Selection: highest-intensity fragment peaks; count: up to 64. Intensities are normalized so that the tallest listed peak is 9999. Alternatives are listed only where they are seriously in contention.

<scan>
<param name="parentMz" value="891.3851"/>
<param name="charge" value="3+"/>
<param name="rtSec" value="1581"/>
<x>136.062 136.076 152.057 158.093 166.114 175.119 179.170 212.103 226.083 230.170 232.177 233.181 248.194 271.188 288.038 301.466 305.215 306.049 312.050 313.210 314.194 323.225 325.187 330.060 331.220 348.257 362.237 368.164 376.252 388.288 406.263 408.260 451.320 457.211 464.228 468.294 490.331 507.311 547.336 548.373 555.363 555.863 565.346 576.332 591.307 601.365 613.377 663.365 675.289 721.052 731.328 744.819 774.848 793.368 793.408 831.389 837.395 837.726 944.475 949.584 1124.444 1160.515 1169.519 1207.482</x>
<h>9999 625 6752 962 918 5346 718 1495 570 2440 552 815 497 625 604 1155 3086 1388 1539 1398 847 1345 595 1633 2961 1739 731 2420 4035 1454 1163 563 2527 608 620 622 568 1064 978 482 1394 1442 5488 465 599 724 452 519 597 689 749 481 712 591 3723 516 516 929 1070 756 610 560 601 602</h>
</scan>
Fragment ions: immonium Y 136.076 | y1-NH3 158.093 | y2(2+) 166.114 | y1 175.119 | tag ion 305.215 | y2-H2O 313.210 | y2-NH3 314.194 | y2 331.220 | y5(2+) 368.164 | b1 406.263 | b2 507.311 | b3-H3PO4 576.332 | b4-H3PO4 663.365 | y8-NH3 1124.444
Possible peptides:
1. [+304.2071]-TTS[+79.9663]SANNPNLM[+15.9949]YQDEC[+57.0215]DRR - about even, 55%
2. [+304.2071]-TTSS[+79.9663]ANNPNLM[+15.9949]YQDEC[+57.0215]DRR - less likely, 30%
3. something unlisted - less likely, 15%
Organism: Mus musculus

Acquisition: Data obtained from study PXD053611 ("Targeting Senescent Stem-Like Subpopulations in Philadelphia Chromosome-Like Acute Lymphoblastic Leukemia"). Material from Mus musculus was analysed. Proteins were digested with trypsin. Acquisition: HCD on Q Exactive HF.